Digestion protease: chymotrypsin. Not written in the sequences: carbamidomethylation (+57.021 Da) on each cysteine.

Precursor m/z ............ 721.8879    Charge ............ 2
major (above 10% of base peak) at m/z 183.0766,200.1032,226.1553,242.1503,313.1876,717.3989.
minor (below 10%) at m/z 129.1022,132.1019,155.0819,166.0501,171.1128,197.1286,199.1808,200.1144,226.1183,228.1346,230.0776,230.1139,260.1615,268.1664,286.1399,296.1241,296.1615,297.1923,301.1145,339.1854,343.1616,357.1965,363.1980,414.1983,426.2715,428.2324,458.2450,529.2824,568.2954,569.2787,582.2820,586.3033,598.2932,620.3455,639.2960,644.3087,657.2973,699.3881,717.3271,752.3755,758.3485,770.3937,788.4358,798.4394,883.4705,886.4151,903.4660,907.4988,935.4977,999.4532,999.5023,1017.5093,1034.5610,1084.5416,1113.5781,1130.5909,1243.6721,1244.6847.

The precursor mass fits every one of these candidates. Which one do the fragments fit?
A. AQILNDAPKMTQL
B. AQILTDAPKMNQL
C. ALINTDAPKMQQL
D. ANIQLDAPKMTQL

Chosen: A (AQILNDAPKMTQL).

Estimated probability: 99%
Labelled peaks:
| m/z | ion |
|---|---|
| 200.1032 | b2 |
| 226.1553 | PK internal |
| 313.1876 | b3 |
| 717.3989 | y6 |
| 183.0766 | b2-NH3 |
| 242.1503 | y2-H2O |
| 788.4358 | y7 |
| 1017.5093 | y9 |
| 586.3033 | PKMTQ internal |
| 1130.5909 | y10 |
| 357.1965 | PKM internal |
| 230.1139 | TQ internal |
| 458.2450 | PKMT internal |
| 228.1346 | LN internal |
| 903.4660 | y8 |
| 301.1145 | NDA internal |
| 699.3881 | y6-H2O |
| 620.3455 | y5 |
| 297.1923 | APK internal |
| 999.5023 | y9-H2O |
| 260.1615 | y2 |
| 414.1983 | LNDA internal |
| 343.1616 | LND internal |
| 428.2324 | APKM internal |
| 426.2715 | b4 |
| 230.0776 | ND internal |
| 1243.6721 | y11 |
| 296.1615 | b3-NH3 |
| 132.1019 | y1 |